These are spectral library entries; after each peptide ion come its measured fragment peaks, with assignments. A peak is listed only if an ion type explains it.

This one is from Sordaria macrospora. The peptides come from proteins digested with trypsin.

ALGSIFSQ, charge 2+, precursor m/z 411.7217
60.045 / 121 (S immonium)
84.045 / 118 (Q-NH3 immonium)
86.097 / 676 (L/I immonium)
101.071 / 55 (Q immonium)
120.081 / 223 (F immonium)
130.050 / 341 (y1-NH3)
145.060 / 12 (internal GS)
147.077 / 749 (y1)
157.133 / 999 (a2)
185.129 / 296 (b2)
201.123 / 15 (internal SI)
216.098 / 94 (y2-H2O)
217.081 / 200 (y2-NH3)
233.164 / 26 (internal IF-CO)
234.108 / 619 (y2)
240.134 / 273 (internal LGS-H2O)
242.149 / 69 (b3)
258.145 / 167 (internal LGS)
261.159 / 27 (internal IF)
301.189 / 28 (a4)
311.171 / 185 (b4-H2O)
329.181 / 128 (b4)
348.193 / 11 (internal SIF)
363.166 / 145 (y3-H2O)
381.177 / 105 (y3)
405.215 / 24 (internal GSIF)
414.269 / 32 (a5)
424.255 / 72 (b5-H2O)
442.263 / 24 (b5)
476.247 / 22 (y4-H2O)
P(correct): 0.99